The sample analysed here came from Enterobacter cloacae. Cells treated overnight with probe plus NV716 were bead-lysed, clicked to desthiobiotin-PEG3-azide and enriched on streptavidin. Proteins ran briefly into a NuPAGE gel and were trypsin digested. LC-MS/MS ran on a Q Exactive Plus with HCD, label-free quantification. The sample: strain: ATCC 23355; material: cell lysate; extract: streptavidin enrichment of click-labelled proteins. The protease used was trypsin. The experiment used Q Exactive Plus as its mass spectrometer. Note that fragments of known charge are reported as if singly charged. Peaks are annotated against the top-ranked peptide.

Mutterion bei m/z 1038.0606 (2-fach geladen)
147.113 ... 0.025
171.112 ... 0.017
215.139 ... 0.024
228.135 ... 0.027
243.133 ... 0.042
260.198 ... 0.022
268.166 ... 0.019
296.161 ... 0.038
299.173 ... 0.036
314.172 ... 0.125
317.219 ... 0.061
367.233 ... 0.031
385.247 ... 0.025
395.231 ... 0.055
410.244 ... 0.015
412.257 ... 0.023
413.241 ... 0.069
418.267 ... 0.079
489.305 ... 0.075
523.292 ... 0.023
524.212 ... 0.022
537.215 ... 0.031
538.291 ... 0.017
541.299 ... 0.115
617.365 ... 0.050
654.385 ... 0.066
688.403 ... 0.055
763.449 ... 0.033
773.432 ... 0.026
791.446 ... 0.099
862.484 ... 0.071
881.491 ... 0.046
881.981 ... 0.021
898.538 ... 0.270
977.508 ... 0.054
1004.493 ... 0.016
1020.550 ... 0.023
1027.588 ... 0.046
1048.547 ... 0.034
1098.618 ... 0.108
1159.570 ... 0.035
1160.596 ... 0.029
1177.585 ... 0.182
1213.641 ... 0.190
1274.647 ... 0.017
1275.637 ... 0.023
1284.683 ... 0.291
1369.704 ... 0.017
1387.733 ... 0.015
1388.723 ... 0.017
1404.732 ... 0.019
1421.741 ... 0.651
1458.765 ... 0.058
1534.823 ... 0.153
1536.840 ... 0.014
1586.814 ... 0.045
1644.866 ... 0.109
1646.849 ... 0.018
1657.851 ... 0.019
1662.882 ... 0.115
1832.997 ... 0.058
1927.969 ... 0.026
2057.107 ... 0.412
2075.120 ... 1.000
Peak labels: 147.113 (y(1) +K) | 260.198 (y(2) +L) | 317.219 (y(3) +G) | 418.267 (y(4) +T) | 489.305 (y(5) +A) | 617.365 (y(6) +Q) | 688.403 (y(7) +A) | 898.538 (y(9) +PL) | 1027.588 (y(10) +E) | 1098.618 (y(11) +A) | 1213.641 (y(12) +D) | 1284.683 (y(13) +A) | 1421.741 (y(14) +H) | 1534.823 (y(15) +I) | 1662.882 (y(16) +Q) | 881.491 (y(17)++ +V) | 1832.997 (y(18) +A) | 243.133 (b(2) +EL) | 314.172 (b(3) +A) | 413.241 (b(4) +V) | 541.299 (b(5) +Q) | 654.385 (b(6) +I) | 791.446 (b(7) +H) | 862.484 (b(8) +A) | 977.508 (b(9) +D) | 1048.547 (b(10) +A) | 1177.585 (b(11) +E) | 1274.647 (b(12) +P) | 1387.733 (b(13) +L) | 1458.765 (b(14) +A) | 1586.814 (b(15) +Q) | 1657.851 (b(16) +A) | 1404.732 (y(14)-NH3) | 1644.866 (y(16)-H2O) | 296.161 (b(3)-H2O) | 395.231 (b(4)-H2O) | 523.292 (b(5)-H2O) | 773.432 (b(7)-H2O) | 1159.570 (b(11)-H2O) | 1369.704 (b(13)-H2O) | 215.139 (a(2)) | 385.247 (a(4)) | 763.449 (a(7)) | 1020.550 (a(10)) | 2075.120 (parent) | 171.112 (internal-AV) | 228.135 (internal-VQ) | 299.173 (internal-AVQ) | 410.244 (internal-PLAQ) | 412.257 (internal-LAVQ)
Interpretation: ELAVQIHADAEPLAQATGLK
Certainty: firm, 99%
Elemental formula: C91H151N25O30 | Theoretical neutral mass: 2074.1059 Da | Error: +0.4 ppm | Explained intensity: 87% | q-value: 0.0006 | Source protein: ATP-dependent RNA helicase RhlB (rhlB, A0AB37VP67) | Taxon: Enterobacter cloacae